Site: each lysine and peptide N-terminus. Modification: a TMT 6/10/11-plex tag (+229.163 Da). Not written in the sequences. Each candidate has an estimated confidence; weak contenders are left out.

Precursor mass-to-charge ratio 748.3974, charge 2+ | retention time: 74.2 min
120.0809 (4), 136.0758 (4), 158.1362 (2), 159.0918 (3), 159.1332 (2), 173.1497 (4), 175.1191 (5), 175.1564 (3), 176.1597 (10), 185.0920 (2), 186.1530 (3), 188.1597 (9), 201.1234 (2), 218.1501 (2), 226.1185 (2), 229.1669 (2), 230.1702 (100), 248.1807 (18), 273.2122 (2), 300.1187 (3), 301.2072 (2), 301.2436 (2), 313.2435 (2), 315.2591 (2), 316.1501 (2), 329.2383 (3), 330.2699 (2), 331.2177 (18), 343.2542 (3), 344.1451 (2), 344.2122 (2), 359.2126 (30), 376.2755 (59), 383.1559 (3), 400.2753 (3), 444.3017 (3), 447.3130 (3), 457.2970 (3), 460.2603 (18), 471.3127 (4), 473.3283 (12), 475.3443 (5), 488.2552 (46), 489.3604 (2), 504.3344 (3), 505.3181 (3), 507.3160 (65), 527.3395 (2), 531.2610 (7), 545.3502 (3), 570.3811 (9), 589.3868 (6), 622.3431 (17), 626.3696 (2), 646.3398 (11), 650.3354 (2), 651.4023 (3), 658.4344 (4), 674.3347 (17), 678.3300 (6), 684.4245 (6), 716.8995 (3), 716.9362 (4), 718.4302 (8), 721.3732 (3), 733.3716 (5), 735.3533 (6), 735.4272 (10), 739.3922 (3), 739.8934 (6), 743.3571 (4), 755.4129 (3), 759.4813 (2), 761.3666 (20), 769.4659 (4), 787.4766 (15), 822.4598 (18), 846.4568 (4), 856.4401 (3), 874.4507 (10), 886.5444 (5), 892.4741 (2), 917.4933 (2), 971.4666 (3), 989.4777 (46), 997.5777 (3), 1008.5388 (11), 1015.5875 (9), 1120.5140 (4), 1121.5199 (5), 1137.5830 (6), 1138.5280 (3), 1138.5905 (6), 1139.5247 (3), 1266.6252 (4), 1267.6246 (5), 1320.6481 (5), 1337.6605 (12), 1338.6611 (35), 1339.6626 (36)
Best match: EEWSLDMK, 99%
Modifications: only the fixed ones; Matched intensity: 60%; Source protein: asparaginase (CG-6428, Q9W4N6); Location: 389-396; Neutral mass: 1494.780 Da; Order taken from the database: none
Ion assignments:
159.0918 → imm. W
201.1234 → int SL
230.1702 → cleaved tag
316.1501 → int SLD
331.2177 → a1
359.2126 → b1
376.2755 → y1
460.2603 → a2
488.2552 → b2
507.3160 → y2
622.3431 → y3
646.3398 → a3
674.3347 → b3
733.3716 → a4
735.4272 → y4
739.3922 → precursor-H2O²⁺
743.3571 → b4-H2O
761.3666 → b4
822.4598 → y5
846.4568 → a5
856.4401 → b5-H2O
874.4507 → b5
971.4666 → b6-H2O
989.4777 → b6
1008.5388 → y6
1120.5140 → b7
1121.5199 → b7 isotope
1137.5830 → y7
1138.5905 → y7 isotope

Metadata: The specimen is from Drosophila melanogaster. Digestion protease: trypsin. The instrument in this experiment was Orbitrap Fusion; ions were fragmented by HCD.